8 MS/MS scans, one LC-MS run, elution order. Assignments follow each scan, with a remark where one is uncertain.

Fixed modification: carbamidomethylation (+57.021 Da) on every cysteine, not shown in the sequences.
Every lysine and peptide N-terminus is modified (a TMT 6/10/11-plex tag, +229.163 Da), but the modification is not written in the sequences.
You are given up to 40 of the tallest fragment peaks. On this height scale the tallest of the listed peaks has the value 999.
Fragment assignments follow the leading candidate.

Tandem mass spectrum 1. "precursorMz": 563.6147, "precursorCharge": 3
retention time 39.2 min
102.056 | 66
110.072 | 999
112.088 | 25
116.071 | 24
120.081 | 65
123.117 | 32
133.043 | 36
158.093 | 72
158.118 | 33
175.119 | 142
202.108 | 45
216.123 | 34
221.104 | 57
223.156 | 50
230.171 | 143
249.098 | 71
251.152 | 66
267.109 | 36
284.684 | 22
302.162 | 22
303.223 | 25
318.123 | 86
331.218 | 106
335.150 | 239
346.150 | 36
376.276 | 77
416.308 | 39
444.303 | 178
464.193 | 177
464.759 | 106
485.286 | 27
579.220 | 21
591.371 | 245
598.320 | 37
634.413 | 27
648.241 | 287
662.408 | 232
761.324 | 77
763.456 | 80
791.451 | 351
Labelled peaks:
m/z 175.119: y_1
m/z 335.150: y_2
m/z 464.193: y_3
m/z 579.220: y_4
m/z 648.241: y_5
m/z 761.324: y_6
m/z 331.218: b_1
m/z 444.303: b_2
m/z 591.371: b_3
m/z 662.408: b_4
m/z 791.451: b_5
m/z 464.759: b_6++
m/z 158.093: y_1-NH3
m/z 318.123: y_2-NH3
m/z 303.223: a_1
m/z 416.308: a_2
m/z 634.413: a_4
m/z 763.456: a_5
m/z 223.156: internal HL-CO
m/z 249.098: internal EH-H2O
m/z 251.152: internal HL
m/z 267.109: internal EH
m/z 102.056: imm E
m/z 110.072: imm H
m/z 112.088: imm R-NH3
m/z 120.081: imm F
m/z 133.043: imm C(cam)
m/z 230.171: intact tag
Candidates:
- TIFAEHLS(-h2o)DECR: likely
- TIFAEHLSD(-h2o)ECR: long shot
The peaks do not settle the modification site.

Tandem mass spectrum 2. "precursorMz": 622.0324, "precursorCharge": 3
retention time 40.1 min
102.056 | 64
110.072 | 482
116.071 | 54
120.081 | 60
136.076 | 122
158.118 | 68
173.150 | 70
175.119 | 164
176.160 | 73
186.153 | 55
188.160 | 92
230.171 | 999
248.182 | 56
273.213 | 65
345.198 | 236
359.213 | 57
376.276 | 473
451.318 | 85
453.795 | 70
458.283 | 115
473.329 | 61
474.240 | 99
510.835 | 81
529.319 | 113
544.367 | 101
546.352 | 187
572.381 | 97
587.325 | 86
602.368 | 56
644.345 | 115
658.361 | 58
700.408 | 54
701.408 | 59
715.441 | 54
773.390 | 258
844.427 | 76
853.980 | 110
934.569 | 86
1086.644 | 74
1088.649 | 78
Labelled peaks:
m/z 376.276: y_1
m/z 510.835: y_4++
m/z 546.352: y_5++
m/z 345.198: b_1
m/z 458.283: b_2
m/z 529.319: b_3
m/z 658.361: b_4
m/z 773.390: b_5
m/z 844.427: b_6
m/z 453.795: y_3-NH3++
m/z 102.056: imm E
m/z 230.171: intact tag
Candidates:
- DLAEDAPW(kyn)KK: very likely
Precursor error: +2.3 ppm

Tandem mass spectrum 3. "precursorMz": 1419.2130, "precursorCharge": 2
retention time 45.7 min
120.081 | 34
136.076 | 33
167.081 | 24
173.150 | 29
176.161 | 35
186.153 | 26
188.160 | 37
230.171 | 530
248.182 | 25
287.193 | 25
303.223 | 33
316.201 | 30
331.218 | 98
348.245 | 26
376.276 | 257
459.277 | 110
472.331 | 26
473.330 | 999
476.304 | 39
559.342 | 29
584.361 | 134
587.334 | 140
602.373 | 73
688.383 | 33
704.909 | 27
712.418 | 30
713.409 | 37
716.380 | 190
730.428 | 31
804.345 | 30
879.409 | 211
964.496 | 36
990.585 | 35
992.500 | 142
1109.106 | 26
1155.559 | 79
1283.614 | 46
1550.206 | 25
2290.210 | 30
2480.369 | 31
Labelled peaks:
m/z 376.276: y_1
m/z 473.330: y_2
m/z 602.373: y_3
m/z 730.428: y_4
m/z 990.585: y_6
m/z 331.218: b_1
m/z 459.277: b_2
m/z 587.334: b_3
m/z 716.380: b_4
m/z 879.409: b_5
m/z 992.500: b_6
m/z 1155.559: b_7
m/z 1283.614: b_8
m/z 584.361: y_3-H2O
m/z 712.418: y_4-H2O
m/z 713.409: y_4-NH3
m/z 303.223: a_1
m/z 559.342: a_3
m/z 688.383: a_4
m/z 964.496: a_6
m/z 120.081: imm F
m/z 136.076: imm Y
m/z 230.171: intact tag
Candidates:
- TQQEM(diox)LYQTQM(ox)STFIQEPK: very likely
Precursor error: +3.0 ppm

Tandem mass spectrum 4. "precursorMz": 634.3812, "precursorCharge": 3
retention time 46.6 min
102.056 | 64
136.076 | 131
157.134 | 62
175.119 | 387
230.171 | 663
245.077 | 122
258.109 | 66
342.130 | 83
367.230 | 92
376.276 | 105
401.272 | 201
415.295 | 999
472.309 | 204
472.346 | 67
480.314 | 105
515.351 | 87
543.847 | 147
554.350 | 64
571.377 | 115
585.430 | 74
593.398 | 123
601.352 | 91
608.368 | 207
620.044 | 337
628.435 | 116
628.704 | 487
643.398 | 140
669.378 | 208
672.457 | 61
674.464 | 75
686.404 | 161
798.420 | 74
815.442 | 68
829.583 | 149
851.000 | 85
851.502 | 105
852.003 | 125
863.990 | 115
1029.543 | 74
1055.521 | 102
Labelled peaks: no assignments
Candidates: no reliable match

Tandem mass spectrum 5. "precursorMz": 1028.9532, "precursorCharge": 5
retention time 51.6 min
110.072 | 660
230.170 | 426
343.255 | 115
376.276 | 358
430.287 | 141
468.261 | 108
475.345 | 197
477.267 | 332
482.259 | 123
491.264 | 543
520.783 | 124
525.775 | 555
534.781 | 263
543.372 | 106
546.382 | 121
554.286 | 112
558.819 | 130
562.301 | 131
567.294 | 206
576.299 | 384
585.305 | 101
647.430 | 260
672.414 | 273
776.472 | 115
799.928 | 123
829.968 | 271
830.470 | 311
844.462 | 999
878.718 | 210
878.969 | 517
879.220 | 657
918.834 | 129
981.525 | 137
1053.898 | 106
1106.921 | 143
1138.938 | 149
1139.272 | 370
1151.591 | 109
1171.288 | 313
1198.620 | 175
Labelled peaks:
m/z 376.276: y_1
m/z 343.255: b_1
m/z 430.287: b_2
m/z 543.372: b_3
m/z 672.414: b_4
m/z 844.462: b_6
m/z 981.525: b_7
m/z 491.264: b_7++
m/z 534.781: b_8++
m/z 585.305: b_9++
m/z 482.259: b_7-H2O++
m/z 525.775: b_8-H2O++
m/z 1151.591: b_9-H2O
m/z 576.299: b_9-H2O++
m/z 110.072: imm H
m/z 230.170: intact tag
Candidates:
- LSLEGDHSTPPSAYGSVKPYTN(deam)FDAERDALNIETAVKTK as its M+1 isotope: long shot
- LSLEGDHSTPPSAYGSVKPYTNFDAERDALN(deam)IETAVKTK as its M+1 isotope: long shot

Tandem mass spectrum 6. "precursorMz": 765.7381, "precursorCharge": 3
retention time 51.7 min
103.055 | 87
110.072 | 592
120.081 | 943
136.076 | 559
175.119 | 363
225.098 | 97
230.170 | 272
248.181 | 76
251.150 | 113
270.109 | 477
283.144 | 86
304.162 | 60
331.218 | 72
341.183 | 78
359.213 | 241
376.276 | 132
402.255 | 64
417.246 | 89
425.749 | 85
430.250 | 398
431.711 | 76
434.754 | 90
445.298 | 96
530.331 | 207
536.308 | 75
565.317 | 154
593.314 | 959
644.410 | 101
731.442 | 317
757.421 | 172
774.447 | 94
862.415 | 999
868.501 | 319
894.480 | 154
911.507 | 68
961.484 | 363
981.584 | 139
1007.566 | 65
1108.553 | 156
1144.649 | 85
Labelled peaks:
m/z 175.119: y_1
m/z 304.162: y_2
m/z 417.246: y_3
m/z 530.331: y_4
m/z 774.447: y_6
m/z 911.507: y_7
m/z 359.213: b_1
m/z 430.250: b_2
m/z 593.314: b_3
m/z 862.415: b_6
m/z 961.484: b_7
m/z 1108.553: b_8
m/z 757.421: y_6-NH3
m/z 894.480: y_7-NH3
m/z 1007.566: y_8-NH3
m/z 331.218: a_1
m/z 402.255: a_2
m/z 565.317: a_3
m/z 225.098: internal HS
m/z 251.150: internal LH
m/z 270.109: internal PGD
m/z 110.072: imm H
m/z 120.081: imm F
m/z 136.076: imm Y
m/z 230.170: intact tag
Candidates:
- EAYPGDVFYLHSR(cit)LLER: very likely
Precursor error: +1.2 ppm

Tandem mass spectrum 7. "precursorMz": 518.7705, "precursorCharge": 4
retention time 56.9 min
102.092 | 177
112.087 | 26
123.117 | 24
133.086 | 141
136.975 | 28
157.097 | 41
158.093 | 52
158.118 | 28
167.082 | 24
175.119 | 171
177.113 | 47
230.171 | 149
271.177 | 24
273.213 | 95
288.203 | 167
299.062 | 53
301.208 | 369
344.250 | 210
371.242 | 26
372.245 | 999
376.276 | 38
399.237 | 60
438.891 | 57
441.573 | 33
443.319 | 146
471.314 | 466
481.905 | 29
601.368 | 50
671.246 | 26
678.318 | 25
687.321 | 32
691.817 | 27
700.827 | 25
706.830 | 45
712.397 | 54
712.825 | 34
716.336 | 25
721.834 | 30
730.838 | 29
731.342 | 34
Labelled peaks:
m/z 175.119: y_1
m/z 288.203: y_2
m/z 601.368: y_5
m/z 301.208: b_1
m/z 372.245: b_2
m/z 471.314: b_3
m/z 158.093: y_1-NH3
m/z 271.177: y_2-NH3
m/z 399.237: y_3-H2O
m/z 700.827: y_13-NH3++
m/z 273.213: a_1
m/z 344.250: a_2
m/z 443.319: a_3
m/z 112.087: imm R-NH3
m/z 230.171: intact tag
Candidates:
- AAVPSGASTGIYEALELR + a calcium ion in place of two protons (+37.947 Da) (site open): toss-up

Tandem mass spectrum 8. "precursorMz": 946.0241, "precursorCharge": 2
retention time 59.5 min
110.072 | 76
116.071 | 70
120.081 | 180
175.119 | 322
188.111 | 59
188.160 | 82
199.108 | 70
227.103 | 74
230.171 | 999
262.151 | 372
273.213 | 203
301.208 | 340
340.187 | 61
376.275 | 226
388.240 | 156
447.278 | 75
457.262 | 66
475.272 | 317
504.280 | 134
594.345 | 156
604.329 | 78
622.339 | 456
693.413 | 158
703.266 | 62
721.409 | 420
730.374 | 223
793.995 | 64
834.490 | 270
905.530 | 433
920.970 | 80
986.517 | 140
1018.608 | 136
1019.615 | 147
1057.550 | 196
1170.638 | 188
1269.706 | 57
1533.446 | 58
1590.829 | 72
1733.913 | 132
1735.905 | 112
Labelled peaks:
m/z 175.119: y_1
m/z 262.151: y_2
m/z 504.280: y_4
m/z 730.374: y_6
m/z 986.517: y_8
m/z 1057.550: y_9
m/z 1170.638: y_10
m/z 1269.706: y_11
m/z 1590.829: y_14
m/z 301.208: b_1
m/z 388.240: b_2
m/z 475.272: b_3
m/z 622.339: b_4
m/z 721.409: b_5
m/z 834.490: b_6
m/z 905.530: b_7
m/z 1018.608: b_8
m/z 457.262: b_3-H2O
m/z 604.329: b_4-H2O
m/z 273.213: a_1
m/z 447.278: a_3
m/z 594.345: a_4
m/z 693.413: a_5
m/z 199.108: internal PE-CO
m/z 227.103: internal PE
m/z 340.187: internal PEL
m/z 120.081: imm F
m/z 230.171: intact tag
m/z 1019.615: b_8 iso1
Candidates:
- ASSFVLALE(me)PELESR: very likely
Precursor error: +1.9 ppm

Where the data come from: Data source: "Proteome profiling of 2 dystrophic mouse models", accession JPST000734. This one is from Mus musculus. Recorded for this sample: strain: C57BL/6 background; material: tibialis anterior muscle; health: mixed: healthy and Duchenne muscular dystrophy models; time: 16 weeks of age; multiplexed genotypes: wild type, mdx, mdx52 (3 mice each); fraction: IEF fraction 54. Protein cleavage by trypsin. Mass spectrometer Q Exactive, fragmentation HCD.